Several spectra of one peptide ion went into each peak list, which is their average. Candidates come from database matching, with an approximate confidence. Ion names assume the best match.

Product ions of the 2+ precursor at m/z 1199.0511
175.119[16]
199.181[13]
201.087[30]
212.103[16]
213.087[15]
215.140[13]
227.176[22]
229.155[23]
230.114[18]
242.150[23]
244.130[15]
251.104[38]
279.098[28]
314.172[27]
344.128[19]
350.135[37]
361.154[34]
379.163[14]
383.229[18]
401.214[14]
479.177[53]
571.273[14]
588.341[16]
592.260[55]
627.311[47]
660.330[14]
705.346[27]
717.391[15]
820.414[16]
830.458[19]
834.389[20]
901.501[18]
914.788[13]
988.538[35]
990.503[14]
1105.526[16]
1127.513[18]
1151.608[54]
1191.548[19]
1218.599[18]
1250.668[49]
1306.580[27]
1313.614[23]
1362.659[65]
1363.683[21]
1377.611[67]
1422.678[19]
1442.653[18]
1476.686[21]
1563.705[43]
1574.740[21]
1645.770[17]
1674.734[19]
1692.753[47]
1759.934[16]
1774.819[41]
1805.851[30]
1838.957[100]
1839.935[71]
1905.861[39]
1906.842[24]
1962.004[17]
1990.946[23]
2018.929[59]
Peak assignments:
int LL-CO: 199.18
int AE: 201.09
int QT-H2O: 212.10
int PD: 213.09
int LL: 227.18
int QT: 230.11
int LQ: 242.15
y2: 251.10
b2: 279.10
int AEL: 314.17
b3: 350.14
y3-H2O: 361.15
y3: 379.16
b4: 479.18
b5: 592.26
b6: 705.35
b7: 834.39
y10: 1191.55
y11: 1306.58
b12: 1362.66
b12 13C: 1363.68
y12: 1377.61
y13: 1476.69
y14: 1563.71
b14: 1574.74
b15: 1645.77
y15-H2O: 1674.73
y15: 1692.75
b16: 1774.82
y16: 1805.85
b17: 1905.86
b17 13C: 1906.84
a18: 1990.95
b18: 2018.93
Best match: DYAELLESVADRPDAEMLQTM
ID confidence: high
Other contenders: none close
Mods: none
Monoisotopic mass: 2396.0876 Da
Intensity explained: 58%
Bond coverage: 17 of 20
Organism: Escherichia coli

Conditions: This one is from Escherichia coli. Fragmentation technique: HCD.